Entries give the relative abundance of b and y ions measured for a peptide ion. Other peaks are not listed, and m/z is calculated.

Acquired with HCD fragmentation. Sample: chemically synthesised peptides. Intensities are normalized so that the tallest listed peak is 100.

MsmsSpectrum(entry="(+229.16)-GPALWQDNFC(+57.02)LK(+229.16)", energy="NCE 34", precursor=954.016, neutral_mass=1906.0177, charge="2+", peak_list={287.1917: (48, "b1"), 376.2757: (86, "y1"), 384.2444: (9, "b2"), 455.2816: (57, "b3"), 489.3598: (36, "y2"), 568.3656: (100, "b4"), 649.3904: (41, "y3"), 754.4449: (48, "b5"), 796.4589: (25, "y4"), 810.9240: (14, "y11^2"), 882.5035: (32, "b6"), 910.5018: (82, "y5"), 997.5305: (77, "b7"), 1025.5287: (36, "y6"), 1111.5734: (18, "b8"), 1153.5873: (39, "y7"), 1258.6418: (16, "b9"), 1339.6666: (48, "y8"), 1418.6725: (14, "b10"), 1452.7507: (14, "y9"), 1531.7565: (11, "b11"), 1620.8406: (7, "y11")})

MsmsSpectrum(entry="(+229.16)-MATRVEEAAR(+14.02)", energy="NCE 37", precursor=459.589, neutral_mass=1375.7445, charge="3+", peak_list={189.1346: (47, "y1"), 260.1717: (6, "y2"), 331.2088: (26, "y3"), 345.2019: (13, "b4^2"), 361.2107: (12, "b1"), 422.7354: (3, "y7^2"), 432.2478: (21, "b2"), 459.2574: (40, "b6^2"), 460.2514: (100, "y4"), 473.2592: (2, "y8^2"), 508.7778: (11, "y9^2"), 523.7787: (26, "b7^2"), 533.2955: (14, "b3"), 559.2973: (19, "b8^2"), 589.2940: (31, "y5"), 594.8159: (12, "b9^2"), 688.3624: (19, "y6")})

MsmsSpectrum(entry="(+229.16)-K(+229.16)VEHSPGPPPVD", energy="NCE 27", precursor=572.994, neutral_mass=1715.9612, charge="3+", peak_list={330.1660: (8, "y3"), 427.2187: (33, "y4"), 476.8026: (14, "b4^2"), 520.3187: (35, "b5^2"), 524.2715: (16, "y5"), 568.8450: (4, "b6^2"), 597.3558: (100, "b7^2"), 645.8821: (27, "b8^2"), 678.3457: (6, "y7"), 694.4086: (8, "b9^2"), 792.4691: (2, "b11^2")})

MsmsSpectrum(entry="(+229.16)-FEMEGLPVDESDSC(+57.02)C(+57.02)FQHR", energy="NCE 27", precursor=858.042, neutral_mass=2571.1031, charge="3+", peak_list={175.1190: (11, "y1"), 377.2386: (3, "b1"), 440.2365: (8, "y3"), 454.1867: (5, "y6^2"), 497.7027: (16, "y7^2"), 506.2812: (6, "b2"), 555.2162: (3, "y8^2"), 587.3049: (6, "y4"), 598.7322: (13, "y9^2"), 637.3217: (5, "b3"), 663.2535: (10, "y10^2"), 720.7670: (13, "y11^2"), 766.3643: (8, "b4"), 770.3012: (3, "y12^2"), 818.8276: (56, "y13^2"), 823.3857: (54, "b5"), 907.3661: (9, "y6"), 936.4698: (100, "b6"), 994.3982: (11, "y7"), 1109.4252: (10, "y8"), 1132.5909: (5, "b8"), 1196.4572: (12, "y9"), 1247.6179: (5, "b9"), 1325.4998: (6, "y10"), 1376.6605: (3, "b10"), 1440.5267: (12, "y11"), 1539.5951: (3, "y12"), 1636.6478: (3, "y13")})

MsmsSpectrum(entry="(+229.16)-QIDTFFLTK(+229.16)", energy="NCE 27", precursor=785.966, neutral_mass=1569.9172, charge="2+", peak_list={358.2288: (51, "b1"), 376.2757: (44, "y1"), 471.3128: (22, "b2"), 477.3234: (25, "y2"), 586.3398: (100, "b3"), 590.4075: (21, "y3"), 687.3875: (14, "b4"), 737.4759: (27, "y4"), 834.4559: (22, "b5"), 884.5443: (12, "y5"), 981.5243: (21, "b6"), 985.5920: (69, "y6"), 1094.6084: (17, "b7"), 1100.6189: (27, "y7"), 1195.6560: (10, "b8"), 1213.7030: (25, "y8")})

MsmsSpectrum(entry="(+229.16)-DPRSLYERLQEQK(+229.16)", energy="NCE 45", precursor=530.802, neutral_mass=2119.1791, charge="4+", peak_list={299.6791: (1, "b3^2"), 345.1971: (100, "b1"), 376.2757: (11, "y1"), 504.3343: (6, "y2"), 515.8140: (2, "y6^2"), 580.3353: (1, "y7^2"), 592.6703: (16, "y12^3"), 633.3769: (5, "y3"), 661.8669: (2, "y8^2"), 718.4089: (3, "y9^2"), 744.4120: (3, "b10^2"), 761.4355: (3, "y4"), 761.9250: (6, "y10^2"), 874.5195: (2, "y5")})

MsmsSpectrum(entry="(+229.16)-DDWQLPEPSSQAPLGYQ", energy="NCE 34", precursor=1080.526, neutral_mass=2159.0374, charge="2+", peak_list={147.0764: (34, "y1"), 310.1397: (15, "y2"), 345.1971: (7, "b1"), 367.1612: (8, "y3"), 460.2241: (36, "b2"), 480.2453: (5, "y4"), 577.2980: (74, "y5"), 646.3034: (20, "b3"), 648.3351: (15, "y6"), 774.3620: (92, "b4"), 887.4460: (100, "b5"), 984.4988: (4, "b6"), 1047.5105: (6, "y10"), 1113.5414: (43, "b7"), 1273.6060: (3, "y12"), 1297.6262: (3, "b9"), 1384.6582: (2, "b10"), 1512.7168: (6, "b11"), 1583.7539: (8, "b12")})

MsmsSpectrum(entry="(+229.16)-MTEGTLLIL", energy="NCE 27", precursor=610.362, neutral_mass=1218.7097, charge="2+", peak_list={132.1019: (3, "y1"), 245.1860: (30, "y2"), 591.3010: (1, "b3"), 648.3224: (1, "b4"), 749.3701: (29, "b5"), 862.4542: (85, "b6"), 975.5382: (100, "b7"), 1088.6223: (3, "b8")})

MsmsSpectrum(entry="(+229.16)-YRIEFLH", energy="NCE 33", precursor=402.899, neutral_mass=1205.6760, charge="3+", peak_list={156.0768: (100, "y1"), 269.1608: (6, "y2"), 275.1710: (9, "b2^2"), 331.7130: (3, "b3^2"), 393.2336: (4, "b1"), 396.2343: (94, "b4^2"), 416.2292: (3, "y3"), 469.7685: (54, "b5^2"), 526.3105: (35, "b6^2"), 545.2719: (3, "y4"), 658.3559: (1, "y5"), 791.4613: (7, "b4"), 938.5297: (11, "b5")})

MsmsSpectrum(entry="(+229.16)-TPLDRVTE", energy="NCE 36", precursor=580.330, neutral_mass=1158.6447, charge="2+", peak_list={148.0604: (6, "y1"), 249.1081: (17, "y2"), 331.2179: (45, "b1"), 406.7450: (32, "b5^2"), 415.2243: (2, "y7^2"), 456.2792: (4, "b6^2"), 504.2776: (42, "y4"), 506.8031: (12, "b7^2"), 541.3547: (18, "b3"), 619.3046: (4, "y5"), 656.3817: (38, "b4"), 732.3887: (3, "y6"), 829.4414: (100, "y7")})

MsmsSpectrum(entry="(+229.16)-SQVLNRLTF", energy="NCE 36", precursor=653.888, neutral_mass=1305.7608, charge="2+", peak_list={166.0863: (17, "y1"), 267.1339: (23, "y2"), 317.2022: (27, "b1"), 445.2608: (63, "b2"), 464.2823: (67, "b6^2"), 520.8243: (9, "b7^2"), 536.3191: (8, "y4"), 544.3292: (100, "b3"), 571.3481: (26, "b8^2"), 650.3621: (17, "y5"), 657.4133: (82, "b4"), 763.4461: (22, "y6"), 771.4562: (36, "b5"), 862.5145: (24, "y7"), 990.5731: (26, "y8")})

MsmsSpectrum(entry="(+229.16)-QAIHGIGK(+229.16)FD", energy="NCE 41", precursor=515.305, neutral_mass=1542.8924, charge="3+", peak_list={120.0811: (13, "imm F"), 281.1132: (3, "y2"), 340.2081: (43, "b4^2"), 358.2288: (30, "b1"), 368.7188: (32, "b5^2"), 425.2608: (2, "b6^2"), 429.2659: (100, "b2"), 501.7821: (5, "y7^2"), 542.3500: (96, "b3"), 638.3711: (5, "y3"), 679.4089: (4, "b4"), 695.3926: (41, "y4"), 736.4304: (5, "b5"), 808.4766: (12, "y5"), 865.4981: (28, "y6"), 1002.5570: (4, "y7")})

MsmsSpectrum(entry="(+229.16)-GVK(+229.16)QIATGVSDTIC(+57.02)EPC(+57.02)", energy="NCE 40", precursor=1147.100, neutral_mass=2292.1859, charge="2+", peak_list={179.0485: (53, "y1"), 276.1013: (100, "y2"), 287.1917: (5, "b1"), 386.2601: (7, "b2"), 607.3871: (41, "b8^2"), 656.9213: (22, "b9^2"), 700.4373: (9, "b10^2"), 743.5180: (13, "b3"), 757.9507: (56, "b11^2"), 808.4746: (14, "b12^2"), 865.0167: (1, "b13^2"), 871.5765: (24, "b4"), 984.6606: (11, "b5"), 1055.6978: (11, "b6"), 1156.7454: (4, "b7"), 1213.7668: (6, "b8"), 1312.8353: (3, "b9"), 1514.8943: (3, "b11")})

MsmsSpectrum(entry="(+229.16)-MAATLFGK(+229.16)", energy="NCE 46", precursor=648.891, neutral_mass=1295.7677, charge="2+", peak_list={361.2107: (100, "b1"), 376.2757: (36, "y1"), 432.2478: (92, "b2"), 433.2972: (53, "y2"), 503.2849: (78, "b3"), 580.3656: (45, "y3"), 604.3326: (75, "b4"), 693.4497: (15, "y4"), 717.4167: (20, "b5"), 794.4974: (10, "y5"), 864.4851: (8, "b6"), 865.5345: (5, "y6"), 936.5716: (6, "y7")})